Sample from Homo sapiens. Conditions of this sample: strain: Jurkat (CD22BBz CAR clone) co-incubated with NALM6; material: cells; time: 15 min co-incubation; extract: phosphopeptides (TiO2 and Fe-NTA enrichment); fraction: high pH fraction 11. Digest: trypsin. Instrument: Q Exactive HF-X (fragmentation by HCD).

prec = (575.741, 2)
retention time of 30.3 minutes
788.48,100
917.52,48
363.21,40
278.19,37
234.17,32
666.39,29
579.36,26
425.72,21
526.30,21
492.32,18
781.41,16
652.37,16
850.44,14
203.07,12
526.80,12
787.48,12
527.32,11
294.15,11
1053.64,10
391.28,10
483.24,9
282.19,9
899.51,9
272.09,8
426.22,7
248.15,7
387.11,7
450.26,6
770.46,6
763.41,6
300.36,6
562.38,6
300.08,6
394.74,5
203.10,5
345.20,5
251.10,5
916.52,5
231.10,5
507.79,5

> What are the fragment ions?
278.19 is y2 +PR[Label:13C(6)], 391.28 is y3 +L, 492.32 is y4 +T, 579.36 is y5 +S, 666.39 is y6 +S, 781.41 is y7 +D, 203.07 is b2 +SD, 763.41 is y7-H2O, 850.44 is y8-H3PO4, 425.72 is y8-H3PO4 2+, 483.24 is y9-H3PO4 2+, 272.09 is b3-H3PO4, 387.11 is b4-H3PO4

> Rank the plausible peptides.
{"SDS[Phospho]DSSTLPR[Label:13C(6)]": 0.99}

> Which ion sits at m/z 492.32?
The ion observed at m/z 492.32 is y4. It represents the last 4 residues (TLPR), charge 1+.

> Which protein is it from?
Protein WWC3 (WWC3, Q9ULE0), residues 1049 to 1058.

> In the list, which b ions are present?
b2.

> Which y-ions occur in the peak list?
y2, y3, y4, y5, y6 and y7.